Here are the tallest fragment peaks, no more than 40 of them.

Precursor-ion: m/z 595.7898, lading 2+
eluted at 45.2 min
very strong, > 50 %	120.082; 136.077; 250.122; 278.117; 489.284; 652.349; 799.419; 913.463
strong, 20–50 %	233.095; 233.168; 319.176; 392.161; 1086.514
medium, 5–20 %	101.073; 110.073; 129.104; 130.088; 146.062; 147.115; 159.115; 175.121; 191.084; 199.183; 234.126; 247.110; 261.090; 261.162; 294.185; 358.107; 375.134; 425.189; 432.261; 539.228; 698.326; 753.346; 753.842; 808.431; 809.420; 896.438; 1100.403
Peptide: NYNFYGISGR [0.99]
Modified residues: none | Error: +11.3 ppm | Share of listed intensity explained: 73% | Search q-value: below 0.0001 | Source protein: Aminoacyltransferase FemA (KII88_02760, A0AB35FYM6) | Location: 361-370 | Species: Leuconostoc gelidum | Neutral mass: 1189.565 Da | Residues the ladder does not order: N1-Y2, S8-G9
What each peak is: 120.082 -> Imm-F; 136.077 -> Imm-Y; 175.121 -> y1; 250.122 -> a2; 261.090 -> b2-NH3; 278.117 -> b2; 319.176 -> y3; 375.134 -> b3-NH3; 392.161 -> b3; 425.189 -> internal YNF; 432.261 -> y4; 489.284 -> y5; 539.228 -> b4; 652.349 -> y6; 799.419 -> y7; 896.438 -> y8-NH3; 913.463 -> y8

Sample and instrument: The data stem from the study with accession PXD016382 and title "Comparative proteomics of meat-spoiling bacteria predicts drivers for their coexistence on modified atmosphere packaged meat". Sample conditions: material: bacterial cells; medium: meat simulation medium; time: exponential growth phase. Proteolysis: trypsin. The mass spectrometer used was Q Exactive HF-X, with HCD as the fragmentation method.